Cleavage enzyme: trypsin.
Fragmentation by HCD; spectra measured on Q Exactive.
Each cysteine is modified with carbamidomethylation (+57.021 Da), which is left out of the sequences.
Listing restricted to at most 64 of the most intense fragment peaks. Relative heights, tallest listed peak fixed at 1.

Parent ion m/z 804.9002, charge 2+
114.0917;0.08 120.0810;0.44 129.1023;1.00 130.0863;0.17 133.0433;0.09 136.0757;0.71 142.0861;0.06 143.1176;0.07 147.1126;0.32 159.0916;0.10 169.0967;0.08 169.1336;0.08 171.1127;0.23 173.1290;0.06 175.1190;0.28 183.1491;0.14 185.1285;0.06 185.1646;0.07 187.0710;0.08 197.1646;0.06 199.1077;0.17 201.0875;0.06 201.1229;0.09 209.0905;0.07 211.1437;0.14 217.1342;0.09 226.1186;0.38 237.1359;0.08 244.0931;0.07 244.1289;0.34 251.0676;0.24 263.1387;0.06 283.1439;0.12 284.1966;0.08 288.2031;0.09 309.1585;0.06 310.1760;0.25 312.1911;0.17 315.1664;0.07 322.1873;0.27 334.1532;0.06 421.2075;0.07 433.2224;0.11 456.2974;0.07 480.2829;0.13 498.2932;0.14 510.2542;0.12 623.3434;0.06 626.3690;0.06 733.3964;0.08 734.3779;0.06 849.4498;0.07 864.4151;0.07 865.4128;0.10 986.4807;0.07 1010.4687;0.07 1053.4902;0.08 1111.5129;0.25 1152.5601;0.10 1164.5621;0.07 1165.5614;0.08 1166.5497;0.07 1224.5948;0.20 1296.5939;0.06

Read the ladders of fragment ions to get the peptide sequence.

The precursor, m/z 804.9002 with charge state 2+, has neutral mass 1607.786 Da.

y ions, from the C-terminus, starting at water plus a proton (19.018):
y1 147.1126: +128.0948 = K
y2 310.1760: +163.0634 = Y
y4 510.2542: +200.0782 = a gap, perhaps A + E
y5 623.3434: +113.0892 = L/I
y ion 1010.4687: +387.1253 = an unread stretch
y ion 1111.5129: +101.0442 = T
y ion 1224.5948: +113.0819 = L/I
Difference between MH+ and the last y ion: 384.20 = an unread stretch

From the N-terminus, the b series, with one proton (1.007) as its origin:
b1 142.0861: +141.0788 = V with the terminal +42.01
b ion 498.2932: +356.2071 = an unread stretch
b ion 986.4807: +488.1875 = an unread stretch

Joining the ladders at b 142.0861 and y 1224.5948: 243.12 = a gap, perhaps D + K, or G + W, or R + S

What the steps support is [Acetyl]-V(243.12 Da)LT(387.1253 Da)L(200.0782 Da)YK; they leave the rest open. Leu and Ile weigh the same, so both are written L.

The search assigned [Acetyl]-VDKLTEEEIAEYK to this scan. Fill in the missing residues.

243.12 = DK (calculated 243.122)
387.1253 = EEE (calculated 387.128)
200.0782 = AE (calculated 200.080)
The peptide's calculated mass is 1607.793 Da.

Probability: 90%
Peak labels:
a1: 114.09
y1-H2O: 129.10
y1-NH3: 130.09
imm(Y): 136.08
b1: 142.09
y1: 147.11
y2: 310.18
y3-H2O: 421.21
b4-H2O: 480.28
b4: 498.29
y4: 510.25
y5: 623.34
b8: 986.48
y8: 1010.47
y9: 1111.51
b10-H2O: 1152.56
y10: 1224.59